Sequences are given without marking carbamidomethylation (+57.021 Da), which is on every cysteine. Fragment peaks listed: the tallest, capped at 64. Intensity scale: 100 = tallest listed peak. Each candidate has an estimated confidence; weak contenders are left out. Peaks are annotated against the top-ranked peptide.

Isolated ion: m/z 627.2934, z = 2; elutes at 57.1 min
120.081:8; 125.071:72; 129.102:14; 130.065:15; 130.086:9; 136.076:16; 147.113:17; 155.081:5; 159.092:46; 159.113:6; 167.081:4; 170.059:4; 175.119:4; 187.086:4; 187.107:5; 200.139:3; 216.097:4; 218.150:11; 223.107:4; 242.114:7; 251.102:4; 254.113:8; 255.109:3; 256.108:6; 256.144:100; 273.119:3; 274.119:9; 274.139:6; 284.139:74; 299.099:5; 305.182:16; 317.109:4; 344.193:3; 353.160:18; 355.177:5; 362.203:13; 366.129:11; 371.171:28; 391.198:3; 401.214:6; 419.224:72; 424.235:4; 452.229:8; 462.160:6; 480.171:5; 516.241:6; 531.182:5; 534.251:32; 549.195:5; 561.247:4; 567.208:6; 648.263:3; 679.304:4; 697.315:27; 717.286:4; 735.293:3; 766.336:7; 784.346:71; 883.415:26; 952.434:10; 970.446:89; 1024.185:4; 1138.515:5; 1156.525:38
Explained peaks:
- 129.102: y1-H2O
- 130.086: y1-NH3
- 136.076: imm Y
- 147.113: y1
- 159.092: imm W
- 159.113: int(SV-CO)
- 187.107: int(SV)
- 200.139: y2-H2O
- 216.097: int(GSA)
- 218.150: y2
- 223.107: int(SY-CO)
- 251.102: int(SY)
- 256.108: int(WS-H2O)
- 256.144: a2
- 273.119: int(GGSA)
- 274.119: int(WS)
- 274.139: int(SVS)
- 284.139: b2
- 305.182: y3
- 317.109: int(DGGS)
- 344.193: y4-H2O
- 353.160: b3-H2O
- 362.203: y4
- 366.129: int(SYD)
- 371.171: b3
- 401.214: y5-H2O
- 419.224: y5
- 452.229: b4-H2O
- 516.241: y6-H2O
- 534.251: y6
- 679.304: y7-H2O
- 697.315: y7
- 766.336: y8-H2O
- 784.346: y8
- 883.415: y9
- 952.434: y10-H2O
- 970.446: y10
- 1138.515: y11-H2O
- 1156.525: y11
Hits:
- PWSVSYDGGSAK: 0.99
Error: -0.1 ppm
Protein match: Carbonic anhydrase 3 (CA3, P07451)
Residues: 46-57
Residues whose order the peaks leave open: none

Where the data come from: organism=Homo sapiens. Recorded for this sample: clinical group: histologically normal; time: adult; material: gallbladder; extract: basic reversed-phase peptide fractionation; method: basic reversed-phase fractionation, LTQ Orbitrap Elite; fraction: 09. Ions fragmented via HCD.